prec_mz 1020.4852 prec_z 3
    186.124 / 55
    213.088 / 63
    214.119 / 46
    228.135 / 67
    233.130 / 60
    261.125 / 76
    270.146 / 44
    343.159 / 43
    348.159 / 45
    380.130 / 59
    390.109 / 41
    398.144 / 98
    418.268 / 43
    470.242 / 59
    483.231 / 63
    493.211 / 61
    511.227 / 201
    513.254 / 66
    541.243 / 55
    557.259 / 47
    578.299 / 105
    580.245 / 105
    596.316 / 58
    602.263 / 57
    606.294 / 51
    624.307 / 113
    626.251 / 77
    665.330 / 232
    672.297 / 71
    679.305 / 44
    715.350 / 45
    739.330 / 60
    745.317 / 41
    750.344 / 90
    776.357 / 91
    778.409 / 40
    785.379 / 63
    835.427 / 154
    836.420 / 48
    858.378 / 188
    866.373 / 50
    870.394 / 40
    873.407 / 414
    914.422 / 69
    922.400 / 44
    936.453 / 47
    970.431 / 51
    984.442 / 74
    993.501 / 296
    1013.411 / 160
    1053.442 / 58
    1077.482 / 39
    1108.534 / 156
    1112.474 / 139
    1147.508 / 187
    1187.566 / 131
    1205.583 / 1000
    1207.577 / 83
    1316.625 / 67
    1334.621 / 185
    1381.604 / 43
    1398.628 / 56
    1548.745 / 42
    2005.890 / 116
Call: YSM(ox)LIDNC(cam)VISSINVEPDGTGLSC(cam)SLAK
Probability: 99%
Modified residues: oxidation on M3, carbamidomethylation on C8 and carbamidomethylation on C24
Elemental formula: C128H211N33O47S3
Calculated mass: 3058.4297 Da
Error: +1.3 ppm
Backbone bonds with an ion: 15 of 27
Precursor neutral mass: 3058.434 Da
Residues the ladder does not order: Y1-M3, N7-C8, I10-V15, G19-T20, S25-K28
Marked peaks:
    186.124 / 55 int(NV-CO)
    213.088 / 63 int(PD)
    214.119 / 46 int(NV)
    228.135 / 67 int(IN)
    233.130 / 60 ?
    261.125 / 76 int(M(ox)L)
    270.146 / 44 ?
    343.159 / 43 int(IDN)
    348.159 / 45 int(SM(ox)L)
    380.130 / 59 b3-H2O
    390.109 / 41 int(DNC(cam))
    398.144 / 98 b3
    418.268 / 43 y4
    470.242 / 59 ?
    483.231 / 63 a4
    493.211 / 61 b4-H2O
    511.227 / 201 b4
    513.254 / 66 ?
    541.243 / 55 ?
    557.259 / 47 ?
    578.299 / 105 y5
    580.245 / 105 ?
    596.316 / 58 a5
    602.263 / 57 ?
    606.294 / 51 b5-H2O
    624.307 / 113 b5
    626.251 / 77 ?
    665.330 / 232 y6
    672.297 / 71 ?
    679.305 / 44 ?
    715.350 / 45 ?
    739.330 / 60 b6
    745.317 / 41 ?
    750.344 / 90 ?
    776.357 / 91 ?
    778.409 / 40 y7
    785.379 / 63 ?
    835.427 / 154 y8
    836.420 / 48 ?
    858.378 / 188 ?
    866.373 / 50 ?
    870.394 / 40 ?
    873.407 / 414 ?
    914.422 / 69 ?
    922.400 / 44 ?
    936.453 / 47 ?
    970.431 / 51 ?
    984.442 / 74 ?
    993.501 / 296 y10
    1013.411 / 160 b8
    1053.442 / 58 ?
    1077.482 / 39 ?
    1108.534 / 156 y11
    1112.474 / 139 b9
    1147.508 / 187 ?
    1187.566 / 131 y12-H2O
    1205.583 / 1000 y12
    1207.577 / 83 ?
    1316.625 / 67 y13-H2O
    1334.621 / 185 y13
    1381.604 / 43 b12-H2O
    1398.628 / 56 ?
    1548.745 / 42 ?
    2005.890 / 116 ?
Apparently also in the isolation window: YKYPPFSENIEFM(ox)PDANQPPC(cam)WWK (3+), giving y4 679.305, y5 776.357, y6 873.407, y11 1398.628

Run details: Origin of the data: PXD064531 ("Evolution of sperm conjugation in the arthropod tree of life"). The sample: organism: Cuerna striata; material: spermatostyles (pooled from several males); extract: SDS-PAGE gel slice, in-gel tryptic digest; fraction: gel slice 4. Proteolysis: trypsin. Source instrument: Orbitrap Fusion Lumos.